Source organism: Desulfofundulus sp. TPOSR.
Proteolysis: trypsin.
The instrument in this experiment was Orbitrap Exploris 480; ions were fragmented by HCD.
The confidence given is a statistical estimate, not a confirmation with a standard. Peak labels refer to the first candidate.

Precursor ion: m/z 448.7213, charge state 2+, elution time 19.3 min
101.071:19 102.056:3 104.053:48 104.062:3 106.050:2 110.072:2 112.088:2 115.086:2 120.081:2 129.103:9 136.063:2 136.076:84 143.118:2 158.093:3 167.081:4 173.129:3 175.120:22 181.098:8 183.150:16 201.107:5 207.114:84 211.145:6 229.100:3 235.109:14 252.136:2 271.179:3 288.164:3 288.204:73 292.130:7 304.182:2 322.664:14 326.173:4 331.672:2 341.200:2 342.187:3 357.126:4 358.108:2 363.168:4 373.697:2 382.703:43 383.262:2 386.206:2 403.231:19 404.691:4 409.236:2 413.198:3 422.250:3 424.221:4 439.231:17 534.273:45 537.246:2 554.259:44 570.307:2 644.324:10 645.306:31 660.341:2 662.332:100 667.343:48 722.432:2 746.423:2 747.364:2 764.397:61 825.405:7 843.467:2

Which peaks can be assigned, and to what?
101.07 Q immonium | 104.05 M immonium | 112.09 R-NH3 immonium | 136.08 Y immonium | 158.09 y1-NH3 | 175.12 y1 | 207.11 a2 | 235.11 b2 | 271.18 y2-NH3 | 288.20 y2 | 292.13 internal YQ | 322.66 y5-H2O^2 | 331.67 y5^2 | 363.17 b3 | 386.21 y3-NH3 | 403.23 y3 | 404.69 y6-NH3^2 | 413.20 y6^2 | 534.27 y4 | 644.32 y5-H2O | 645.31 y5-NH3 | 662.33 y5

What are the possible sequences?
{"AYQMDLR": "very strong"}
Likely also present: MPLDTYR/2 at m/z 448.22, with 229.10 b2 | 342.19 b3 | 439.23 y3 | 554.26 y4 | 667.34 y5 | 764.40 y6